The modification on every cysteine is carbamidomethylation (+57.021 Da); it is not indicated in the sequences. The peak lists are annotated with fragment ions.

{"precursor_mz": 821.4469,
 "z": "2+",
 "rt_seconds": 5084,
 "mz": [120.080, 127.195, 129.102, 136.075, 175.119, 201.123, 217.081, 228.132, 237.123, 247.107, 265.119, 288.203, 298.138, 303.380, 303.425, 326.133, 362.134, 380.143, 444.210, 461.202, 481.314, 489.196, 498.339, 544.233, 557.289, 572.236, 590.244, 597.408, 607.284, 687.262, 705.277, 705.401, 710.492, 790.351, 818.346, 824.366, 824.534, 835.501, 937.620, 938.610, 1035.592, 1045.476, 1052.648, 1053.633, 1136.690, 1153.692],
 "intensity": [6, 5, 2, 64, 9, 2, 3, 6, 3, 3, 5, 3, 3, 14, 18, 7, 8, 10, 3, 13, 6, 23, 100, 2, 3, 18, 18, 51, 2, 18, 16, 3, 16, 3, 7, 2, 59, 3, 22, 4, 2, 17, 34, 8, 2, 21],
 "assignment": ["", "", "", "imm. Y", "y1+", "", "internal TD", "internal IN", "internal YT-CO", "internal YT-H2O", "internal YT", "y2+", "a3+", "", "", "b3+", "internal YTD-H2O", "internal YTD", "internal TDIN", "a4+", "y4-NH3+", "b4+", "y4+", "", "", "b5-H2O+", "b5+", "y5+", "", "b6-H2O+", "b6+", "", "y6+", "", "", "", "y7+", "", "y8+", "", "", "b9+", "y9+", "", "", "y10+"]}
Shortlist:
1) [Gln->pyro-Glu]-QDVYTDINIVPILR (very high)
Modified residues: cyclisation to pyroglutamate on the N-terminus
Chemical formula: C75H120N18O23
Calculated mass: 1640.8774 Da
Intensity explained: 86%
Observed mass: 1640.879 Da

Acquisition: Proteins were digested with trypsin. Note that fragmentation was by HCD.